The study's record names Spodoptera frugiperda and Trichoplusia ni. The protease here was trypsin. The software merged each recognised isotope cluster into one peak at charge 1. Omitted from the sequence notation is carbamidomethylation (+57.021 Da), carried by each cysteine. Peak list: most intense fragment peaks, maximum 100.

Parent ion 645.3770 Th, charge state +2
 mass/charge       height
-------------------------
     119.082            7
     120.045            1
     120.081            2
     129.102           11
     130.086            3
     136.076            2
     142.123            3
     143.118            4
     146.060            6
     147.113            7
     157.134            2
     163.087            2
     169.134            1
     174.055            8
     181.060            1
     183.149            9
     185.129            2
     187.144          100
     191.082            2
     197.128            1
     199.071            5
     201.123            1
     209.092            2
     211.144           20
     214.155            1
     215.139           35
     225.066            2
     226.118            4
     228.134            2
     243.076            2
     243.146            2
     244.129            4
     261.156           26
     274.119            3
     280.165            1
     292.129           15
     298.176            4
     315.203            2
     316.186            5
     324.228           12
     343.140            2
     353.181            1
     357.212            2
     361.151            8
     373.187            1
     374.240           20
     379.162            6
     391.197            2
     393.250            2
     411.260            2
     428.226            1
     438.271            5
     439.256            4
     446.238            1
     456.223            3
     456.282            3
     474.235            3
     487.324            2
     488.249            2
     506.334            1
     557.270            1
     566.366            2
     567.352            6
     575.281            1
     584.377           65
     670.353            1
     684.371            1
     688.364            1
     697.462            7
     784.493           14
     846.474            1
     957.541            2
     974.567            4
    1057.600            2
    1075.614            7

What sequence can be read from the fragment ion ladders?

The precursor appears at m/z 645.3770 with charge 2+; its neutral mass is 1288.739 Da.

y series, reading in from the C-terminus, initial value water plus a proton (19.018):
y1 147.113: +128.095 = K
y2 261.156: +114.043 = N
y3 374.240: +113.084 = L/I
y4 487.324: +113.084 = L/I
y5 584.377: +97.053 = P
y6 697.462: +113.085 = L/I
y7 784.493: +87.031 = S
y8 974.567: +190.074 = W(+3.99)
y9 1075.614: +101.047 = T
From the last y ion up to MH+: 214.13 = maybe L/I + T; order not shown

b series, read from the N-terminus, beginning at a proton (1.007):
b2 215.139: +214.132 = maybe L/I + T; order not shown
b3 316.186: +101.047 = T

That gives [214.132]TW[Trp->Kynurenin]SLPLLNK; these steps do not settle the rest. Leu and Ile weigh the same, so both are written L.

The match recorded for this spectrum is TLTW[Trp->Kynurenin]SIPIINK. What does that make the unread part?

214.132 Da is TL, whose residues add up to 214.132.
Total: 1288.739 Da calculated, 1288.739 Da from the precursor.

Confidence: high
Labelled peaks: 129.102 is y1-H2O | 130.086 is y1-NH3 | 147.113 is y1 | 183.149 is IP-CO internal | 187.144 is a2 | 197.128 is b2-H2O | 201.123 is SI internal | 211.144 is IP internal | 215.139 is b2 | 228.134 is IN internal | 243.146 is y2-H2O | 244.129 is y2-NH3 | 261.156 is y2 | 274.119 is TW[Trp->Kynurenin]-H2O internal | 292.129 is TW[Trp->Kynurenin] internal | 298.176 is b3-H2O | 316.186 is b3 | 324.228 is IPI internal | 357.212 is y3-NH3 | 361.151 is TW[Trp->Kynurenin]S-H2O internal | 373.187 is W[Trp->Kynurenin]SI-H2O internal | 374.240 is y3 | 379.162 is TW[Trp->Kynurenin]S internal | 391.197 is W[Trp->Kynurenin]SI internal | 411.260 is SIPI internal | 438.271 is PIIN internal | 487.324 is y4 | 488.249 is b4-H2O | 567.352 is y5-NH3 | 575.281 is b5-H2O | 584.377 is y5 | 688.364 is b6-H2O | 697.462 is y6 | 784.493 is y7 | 957.541 is y8-NH3 | 974.567 is y8 | 1057.600 is y9-H2O | 1075.614 is y9